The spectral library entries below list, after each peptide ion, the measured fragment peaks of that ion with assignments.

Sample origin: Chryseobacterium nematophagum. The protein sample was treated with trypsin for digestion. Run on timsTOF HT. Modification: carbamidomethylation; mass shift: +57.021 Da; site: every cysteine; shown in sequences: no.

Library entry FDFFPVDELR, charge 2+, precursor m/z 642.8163
m/z 236.1125, intensità 1; m/z 263.1031, intensità 6 = b2; m/z 288.2043, intensità 2 = y2;
m/z 337.1576, intensità 1; m/z 365.1434, intensità 1; m/z 376.2121, intensità 1;
m/z 399.1788, intensità 1; m/z 403.1606, intensità 1; m/z 410.1695, intensità 11 = b3;
m/z 417.2408, intensità 1; m/z 417.2484, intensità 4 = y3; m/z 427.4500, intensità 1;
m/z 441.1956, intensità 1 = int(PVDE); m/z 498.2710, intensità 1; m/z 511.2353, intensità 2;
m/z 527.3787, intensità 1; m/z 529.2401, intensità 5; m/z 532.2745, intensità 6 = y4;
m/z 557.2526, intensità 2; m/z 589.3264, intensità 1; m/z 612.8239, intensità 1;
m/z 631.3391, intensità 5 = y5; m/z 631.3525, intensità 4; m/z 644.8299, intensità 1;
m/z 711.3640, intensità 3 = y6-17; m/z 712.3840, intensità 1; m/z 725.3854, intensità 3;
m/z 725.4080, intensità 3; m/z 728.3950, intensità 100 = y6; m/z 729.3585, intensità 2;
m/z 730.4104, intensità 1; m/z 774.4185, intensità 1; m/z 786.4156, intensità 1;
m/z 815.3932, intensità 2; m/z 875.4634, intensità 24 = y7; m/z 875.4843, intensità 1;
m/z 876.4463, intensità 2; m/z 985.5443, intensità 1; m/z 1022.5329, intensità 5 = y8;
m/z 1137.5555, intensità 2 = y9
Est. probability: 0.99

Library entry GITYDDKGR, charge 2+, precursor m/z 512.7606
m/z 237.1248, intensità 6; m/z 251.1062, intensità 4; m/z 267.1090, intensità 15;
m/z 272.1603, intensità 5 = b3; m/z 311.6752, intensità 5; m/z 360.2374, intensità 12 = y3;
m/z 362.1797, intensità 23; m/z 380.1881, intensità 26; m/z 380.1964, intensità 16;
m/z 390.2088, intensità 4; m/z 403.2296, intensità 22; m/z 403.7105, intensità 6;
m/z 410.2014, intensità 5; m/z 415.7374, intensità 4; m/z 419.1913, intensità 5 = y7-17(2+);
m/z 426.2051, intensità 6; m/z 475.2581, intensità 12 = y4; m/z 475.2729, intensità 6;
m/z 480.9398, intensità 5; m/z 484.2733, intensità 4; m/z 493.2774, intensità 47;
m/z 506.2253, intensità 5; m/z 510.3026, intensità 16; m/z 523.7499, intensità 4;
m/z 531.2905, intensità 22; m/z 536.2817, intensità 5; m/z 548.2599, intensità 4;
m/z 548.3153, intensità 5; m/z 558.3328, intensità 5; m/z 581.2893, intensità 5;
m/z 590.2874, intensità 29 = y5; m/z 591.3132, intensità 6; m/z 615.8804, intensità 6;
m/z 621.3396, intensità 39; m/z 641.3628, intensità 5; m/z 644.3751, intensità 31;
m/z 645.3661, intensità 7; m/z 651.3390, intensità 4; m/z 654.3557, intensità 4;
m/z 668.3513, intensità 6; m/z 693.3252, intensità 4; m/z 735.3801, intensità 63;
m/z 736.3676, intensità 5; m/z 753.3535, intensità 52 = y6; m/z 753.3734, intensità 4;
m/z 757.4545, intensità 71; m/z 773.3662, intensità 10; m/z 788.8723, intensità 7;
m/z 789.3874, intensità 5; m/z 806.4156, intensità 29; m/z 813.4329, intensità 5;
m/z 831.4288, intensità 8; m/z 837.3959, intensità 5; m/z 846.4545, intensità 5;
m/z 849.4496, intensità 4; m/z 854.3994, intensità 100 = y7; m/z 855.4131, intensità 7;
m/z 859.4349, intensità 6; m/z 870.4726, intensità 5; m/z 876.4581, intensità 20;
m/z 886.5035, intensità 57; m/z 1005.4849, intensità 12; m/z 1005.5381, intensità 24;
m/z 1023.5630, intensità 87
Est. probability: 0.99

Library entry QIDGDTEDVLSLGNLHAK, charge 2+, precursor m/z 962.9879
m/z 340.1518, intensità 2 = b3-17; m/z 353.2214, intensità 1; m/z 355.2105, intensità 2 = y3;
m/z 398.2407, intensità 2 = int(LGNL); m/z 415.1479, intensità 1; m/z 465.2691, intensità 2;
m/z 494.3028, intensità 2; m/z 511.3283, intensità 6; m/z 529.2224, intensità 3 = b5;
m/z 607.3818, intensità 2; m/z 609.3286, intensità 2; m/z 613.2495, intensità 1 = b6-17;
m/z 625.4228, intensità 1; m/z 630.2723, intensità 4 = b6; m/z 633.1939, intensità 2;
m/z 633.2072, intensità 2; m/z 639.3580, intensità 9 = y6; m/z 640.3485, intensità 2;
m/z 693.3704, intensità 2; m/z 698.8793, intensità 3 = y13(2+); m/z 707.2734, intensità 2;
m/z 708.3380, intensità 2; m/z 724.2745, intensità 3; m/z 724.2971, intensità 1;
m/z 752.4446, intensità 5 = y7; m/z 785.4017, intensità 1; m/z 821.8843, intensità 3;
m/z 839.4598, intensità 2; m/z 839.4802, intensità 8 = y8; m/z 840.4561, intensità 2;
m/z 841.4832, intensità 2; m/z 856.3314, intensità 2 = b8-18; m/z 858.3174, intensità 2;
m/z 868.4500, intensità 2; m/z 874.3307, intensità 3; m/z 874.3458, intensità 3 = b8;
m/z 898.9534, intensità 1 = y17(2+); m/z 931.4949, intensità 2; m/z 944.9714, intensità 3;
m/z 952.5584, intensità 9 = y9; m/z 953.9365, intensità 1; m/z 953.9823, intensità 7 = precursor-18(2+);
m/z 954.4831, intensità 15 = precursor-17(2+); m/z 955.4675, intensità 3; m/z 956.3899, intensità 2 = b9-17;
m/z 973.4193, intensità 2 = b9; m/z 1051.6284, intensità 1 = y10; m/z 1086.4995, intensità 1 = b10;
m/z 1166.6362, intensità 2; m/z 1166.6686, intensità 1 = y11; m/z 1245.5374, intensità 3;
m/z 1302.5696, intensità 5; m/z 1397.7565, intensità 2; m/z 1642.8027, intensità 1;
m/z 1684.8276, intensità 3; m/z 1755.8538, intensità 3; m/z 1779.8677, intensità 2 = y17-17;
m/z 1889.9203, intensità 2; m/z 1908.8326, intensità 2; m/z 1908.9490, intensità 22;
m/z 1909.0093, intensità 4; m/z 1924.1248, intensità 6; m/z 1924.8816, intensità 4;
m/z 1924.9618, intensità 100 = precursor
Est. probability: 0.99

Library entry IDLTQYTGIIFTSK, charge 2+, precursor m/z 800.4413
m/z 235.1067, intensità 4; m/z 316.1665, intensità 12; m/z 335.1919, intensità 4 = y3;
m/z 342.2054, intensità 4 = b3; m/z 361.2483, intensità 4; m/z 403.1991, intensità 5;
m/z 421.2081, intensità 10; m/z 443.2494, intensità 4 = b4; m/z 458.2275, intensità 4 = int(DLTQ);
m/z 476.2748, intensità 9; m/z 482.2609, intensità 10 = y4; m/z 551.2096, intensità 3;
m/z 553.2957, intensità 3 = b5-18; m/z 571.3061, intensità 4 = b5; m/z 575.2469, intensità 3;
m/z 593.2560, intensità 7; m/z 595.3481, intensità 8 = y5; m/z 605.3161, intensità 23;
m/z 621.2859, intensità 4; m/z 675.3317, intensità 5; m/z 716.3662, intensità 3 = b6-18;
m/z 718.3992, intensità 27; m/z 727.8596, intensità 4; m/z 728.3450, intensità 3;
m/z 728.3647, intensità 5; m/z 737.3017, intensità 4; m/z 765.4494, intensità 14 = y7;
m/z 791.4313, intensità 5 = precursor-18(2+); m/z 792.3851, intensità 8; m/z 796.4674, intensità 4;
m/z 816.4042, intensità 3; m/z 828.4465, intensità 3; m/z 829.4316, intensità 6;
m/z 835.4196, intensità 3 = b7; m/z 846.4565, intensità 23; m/z 866.4983, intensità 25 = y8;
m/z 867.5201, intensità 3; m/z 884.3776, intensità 4; m/z 1009.5226, intensità 22;
m/z 1029.5619, intensità 25 = y9; m/z 1070.5277, intensità 7; m/z 1124.5432, intensità 15;
m/z 1139.5975, intensità 5 = y10-18; m/z 1157.6182, intensità 14 = y10; m/z 1181.5688, intensità 50;
m/z 1207.5906, intensità 3; m/z 1250.5892, intensità 7; m/z 1258.6733, intensità 13 = y11;
m/z 1268.6013, intensità 100; m/z 1349.6539, intensità 7; m/z 1354.7477, intensità 3;
m/z 1367.6698, intensità 37; m/z 1371.7472, intensità 4 = y12; m/z 1372.6604, intensità 4;
m/z 1436.6865, intensità 5; m/z 1454.7014, intensità 7; m/z 1468.7655, intensità 5 = y13-18;
m/z 1563.8379, intensità 3; m/z 1565.7476, intensità 4; m/z 1580.7345, intensità 3;
m/z 1584.7605, intensità 3; m/z 1597.7782, intensità 49; m/z 1599.8726, intensità 10 = precursor;
m/z 1602.7844, intensità 14
Est. probability: 0.99

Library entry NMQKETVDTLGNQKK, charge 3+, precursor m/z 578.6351
m/z 385.2521, intensità 5; m/z 443.2331, intensità 5; m/z 501.2274, intensità 5;
m/z 517.2406, intensità 6 = int(MQKE); m/z 517.3115, intensità 10 = y4; m/z 524.2403, intensità 7 = b9(2+);
m/z 527.2325, intensità 6; m/z 535.2817, intensità 8; m/z 557.3051, intensità 14 = y5-17;
m/z 569.3035, intensità 6; m/z 572.2780, intensità 6 = b10-17(2+); m/z 572.6287, intensità 13 = precursor-18(3+);
m/z 573.2936, intensità 24; m/z 574.3305, intensità 95 = y5; m/z 580.2792, intensità 6;
m/z 631.2863, intensità 11 = b5; m/z 674.3332, intensità 8; m/z 680.8776, intensità 11 = y12(2+);
m/z 683.3095, intensità 8; m/z 687.4123, intensità 36 = y6; m/z 701.3502, intensità 8;
m/z 714.3220, intensità 15 = b6-18; m/z 723.0230, intensità 5; m/z 732.3351, intensità 24 = b6;
m/z 734.3466, intensità 7; m/z 788.4590, intensità 33 = y7; m/z 791.3635, intensità 6;
m/z 795.3524, intensità 6; m/z 813.3914, intensità 8 = b7-18; m/z 815.4122, intensità 7;
m/z 831.4128, intensità 7 = b7; m/z 832.3934, intensità 6; m/z 842.3604, intensità 6;
m/z 885.4784, intensità 9 = y8-18; m/z 903.4896, intensità 51 = y8; m/z 904.5046, intensità 9;
m/z 946.4246, intensità 14 = b8; m/z 947.4427, intensità 6; m/z 982.4607, intensità 6;
m/z 1030.4576, intensità 13 = b9-17; m/z 1047.4756, intensità 10 = b9; m/z 1146.5540, intensità 5;
m/z 1155.5023, intensità 22; m/z 1155.5458, intensità 31; m/z 1213.6459, intensità 9;
m/z 1311.6456, intensità 7; m/z 1342.7260, intensità 11 = y12-18; m/z 1360.7490, intensità 20 = y12;
m/z 1455.6940, intensità 5; m/z 1470.7721, intensità 8; m/z 1470.7902, intensità 43 = y13-18;
m/z 1488.8044, intensità 31 = y13; m/z 1584.8131, intensità 7; m/z 1605.7963, intensità 8;
m/z 1619.8346, intensità 8 = y14; m/z 1619.8638, intensità 24; m/z 1629.8431, intensità 13;
m/z 1630.8438, intensità 17; m/z 1682.7433, intensità 7; m/z 1688.8564, intensità 6;
m/z 1717.8446, intensità 8; m/z 1732.7498, intensità 20; m/z 1733.8938, intensità 100 = precursor;
m/z 1736.8042, intensità 9
Est. probability: 0.99